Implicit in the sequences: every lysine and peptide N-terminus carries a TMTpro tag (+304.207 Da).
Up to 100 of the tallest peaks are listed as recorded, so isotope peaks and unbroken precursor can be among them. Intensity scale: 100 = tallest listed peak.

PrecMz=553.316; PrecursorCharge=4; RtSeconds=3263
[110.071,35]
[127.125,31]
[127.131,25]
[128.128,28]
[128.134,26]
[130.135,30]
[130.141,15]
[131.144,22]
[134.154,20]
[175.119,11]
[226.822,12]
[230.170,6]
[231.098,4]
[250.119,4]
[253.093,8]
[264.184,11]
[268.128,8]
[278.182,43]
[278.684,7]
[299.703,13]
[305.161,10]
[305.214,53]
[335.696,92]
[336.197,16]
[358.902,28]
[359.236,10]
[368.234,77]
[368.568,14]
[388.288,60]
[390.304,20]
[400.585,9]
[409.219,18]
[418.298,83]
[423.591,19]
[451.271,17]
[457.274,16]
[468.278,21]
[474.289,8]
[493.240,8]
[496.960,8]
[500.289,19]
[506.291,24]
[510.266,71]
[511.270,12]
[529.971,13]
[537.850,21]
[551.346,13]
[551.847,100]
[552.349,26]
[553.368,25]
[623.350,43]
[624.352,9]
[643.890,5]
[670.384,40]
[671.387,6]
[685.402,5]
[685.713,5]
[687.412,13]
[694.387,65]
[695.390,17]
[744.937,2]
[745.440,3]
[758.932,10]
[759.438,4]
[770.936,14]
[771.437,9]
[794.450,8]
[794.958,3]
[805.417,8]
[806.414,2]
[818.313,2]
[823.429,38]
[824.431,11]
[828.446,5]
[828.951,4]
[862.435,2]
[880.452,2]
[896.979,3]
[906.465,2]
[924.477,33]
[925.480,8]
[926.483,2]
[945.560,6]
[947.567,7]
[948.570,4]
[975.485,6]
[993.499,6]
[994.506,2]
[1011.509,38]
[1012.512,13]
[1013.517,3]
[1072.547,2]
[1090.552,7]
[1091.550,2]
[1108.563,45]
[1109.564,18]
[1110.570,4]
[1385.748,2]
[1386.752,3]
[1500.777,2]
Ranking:
- IHDKPSTEAITSFR - high, 99%
Modified residues: only the fixed ones; Chemical formula: C86[13C]14H162N22[15N]4O29; Intensity explained: 72%; Backbone bonds with an ion: 12 of 13; Observed mass: 2209.235 Da
Explained peaks:
175.119  y1
409.219  y3
510.266  y4
623.350  y5
694.387  y6
823.429  y7
924.477  y8
1011.509  y9
1108.563  y10
770.936  y11(2+)
828.446  y12(2+)
896.979  y13(2+)
418.298  b1
278.182  b2(2+)
670.384  b3
335.696  b3(2+)
368.234  b4(3+)
400.585  b5(3+)
643.890  b6(2+)
758.932  b8(2+)
506.291  b8(3+)
794.450  b9(2+)
529.971  b9(3+)
305.161  y2-NH3
493.240  y4-NH3
805.417  y7-H2O
906.465  y8-H2O
993.499  y9-H2O
1090.552  y10-H2O
685.402  b7-H2O(2+)
390.304  a1
231.098  internal TE
253.093  internal HD
110.071  immonium H
305.214  cleaved tag
127.125  reporter
127.131  reporter
128.128  reporter
128.134  reporter
130.135  reporter
130.141  reporter
131.144  reporter
134.154  reporter
278.684  b2(2+) 13C
336.197  b3(2+) 13C
368.568  b4(3+) 13C
511.270  y4 13C
624.352  y5 13C
671.387  b3 13C
695.390  y6 13C
759.438  b8(2+) 13C
771.437  y11(2+) 13C
794.958  b9(2+) 13C
806.414  y7-H2O 13C
824.431  y7 13C
828.951  y12(2+) 13C
925.480  y8 13C
926.483  y8 13C2
994.506  y9-H2O 13C
1012.512  y9 13C
1013.517  y9 13C2
1091.550  y10-H2O 13C
1109.564  y10 13C
1110.570  y10 13C2

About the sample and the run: Digestion was done with trypsin. Acquisition instrument: Orbitrap Fusion Lumos.